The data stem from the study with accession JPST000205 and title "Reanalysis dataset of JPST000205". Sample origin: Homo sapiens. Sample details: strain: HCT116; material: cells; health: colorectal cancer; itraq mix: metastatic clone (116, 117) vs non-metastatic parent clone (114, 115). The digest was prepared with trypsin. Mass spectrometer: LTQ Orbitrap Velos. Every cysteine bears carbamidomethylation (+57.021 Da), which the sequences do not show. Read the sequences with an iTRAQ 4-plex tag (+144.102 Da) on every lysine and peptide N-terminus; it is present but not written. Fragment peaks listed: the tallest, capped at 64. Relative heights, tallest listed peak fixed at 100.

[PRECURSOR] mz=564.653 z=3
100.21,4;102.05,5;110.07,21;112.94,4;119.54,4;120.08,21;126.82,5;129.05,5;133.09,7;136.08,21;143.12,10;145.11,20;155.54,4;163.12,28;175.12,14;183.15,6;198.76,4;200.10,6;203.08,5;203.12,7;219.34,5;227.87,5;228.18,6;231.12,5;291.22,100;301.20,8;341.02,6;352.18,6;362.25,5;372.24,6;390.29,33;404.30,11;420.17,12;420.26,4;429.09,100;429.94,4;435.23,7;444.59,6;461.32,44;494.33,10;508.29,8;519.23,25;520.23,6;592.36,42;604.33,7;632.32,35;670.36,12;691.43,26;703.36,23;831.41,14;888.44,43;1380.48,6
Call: CDVIAQGIVMAVK - secure
Mods: only the fixed ones; Chemical formula: C68[13C]6H130N18[15N]2O20S2; Calculated monoisotopic mass: 1690.9354 Da; Bond coverage: 11 of 12; From protein: Succinate--CoA ligase [ADP-forming] subunit beta, mitochondrial (SUCLA2, Q9P2R7); Protein positions: 384-396; Measured neutral mass: 1690.937 Da
Explained peaks: 145.11 [intact tag]; 200.10 [internal-AQ]; 203.08 [internal-MA]; 231.12 [internal-VM]; 291.22 [y1]; 390.29 [y2]; 420.17 [b2]; 461.32 [y3]; 519.23 [b3]; 592.36 [y4]; 604.33 [a4]; 632.32 [b4]; 691.43 [y5]; 703.36 [b5]; 831.41 [b6]; 888.44 [b7]